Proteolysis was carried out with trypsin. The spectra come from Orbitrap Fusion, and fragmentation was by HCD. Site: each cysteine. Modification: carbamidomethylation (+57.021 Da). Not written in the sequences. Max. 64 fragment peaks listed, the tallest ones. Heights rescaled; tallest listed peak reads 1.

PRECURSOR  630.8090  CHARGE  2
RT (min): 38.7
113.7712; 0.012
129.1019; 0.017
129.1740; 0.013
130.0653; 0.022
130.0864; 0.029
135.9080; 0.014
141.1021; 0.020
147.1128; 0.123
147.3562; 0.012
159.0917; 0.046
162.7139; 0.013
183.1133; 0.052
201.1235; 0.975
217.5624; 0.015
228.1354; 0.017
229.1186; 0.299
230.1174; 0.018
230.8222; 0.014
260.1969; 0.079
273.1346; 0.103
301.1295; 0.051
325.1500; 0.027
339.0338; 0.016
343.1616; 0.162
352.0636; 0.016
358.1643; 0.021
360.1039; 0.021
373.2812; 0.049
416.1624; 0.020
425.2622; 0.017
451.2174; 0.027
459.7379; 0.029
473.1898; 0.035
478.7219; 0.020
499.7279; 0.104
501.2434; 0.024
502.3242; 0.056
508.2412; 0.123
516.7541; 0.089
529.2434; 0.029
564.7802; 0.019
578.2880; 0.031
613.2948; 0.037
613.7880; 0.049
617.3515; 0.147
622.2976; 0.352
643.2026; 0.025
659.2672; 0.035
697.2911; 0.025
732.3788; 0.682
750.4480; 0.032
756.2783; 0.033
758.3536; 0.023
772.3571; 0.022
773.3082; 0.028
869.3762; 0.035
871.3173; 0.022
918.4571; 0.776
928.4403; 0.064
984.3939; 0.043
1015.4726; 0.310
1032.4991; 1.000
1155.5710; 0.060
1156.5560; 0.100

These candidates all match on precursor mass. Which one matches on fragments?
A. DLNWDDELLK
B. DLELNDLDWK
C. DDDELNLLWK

The answer is A. How many b and y ions does each candidate match? 12 for A, 6 for B and 2 for C.

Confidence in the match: 99%
Ion assignments: y1 = 147.1128, y2 = 260.1969, y3 = 373.2812, y4 = 502.3242, y5 = 617.3515, y6 = 732.3788, y7 = 918.4571, y8 = 1032.4991, y8++ = 516.7541, b2 = 229.1186, b3 = 343.1616, b4 = 529.2434, y1-H2O = 129.1019, y1-NH3 = 130.0864, y7-NH3++ = 451.2174, y8-NH3 = 1015.4726, y8-NH3++ = 508.2412, y9-NH3++ = 564.7802, b3-H2O = 325.1500, b7-NH3 = 871.3173, b8-NH3 = 984.3939, a2 = 201.1235, a4 = 501.2434, precursor-NH3++ = 622.2976, int LN = 228.1354, int NW-CO = 273.1346, int NW = 301.1295, int DEL = 358.1643, int DDE = 360.1039, int DDEL = 473.1898, imm(W) = 159.0917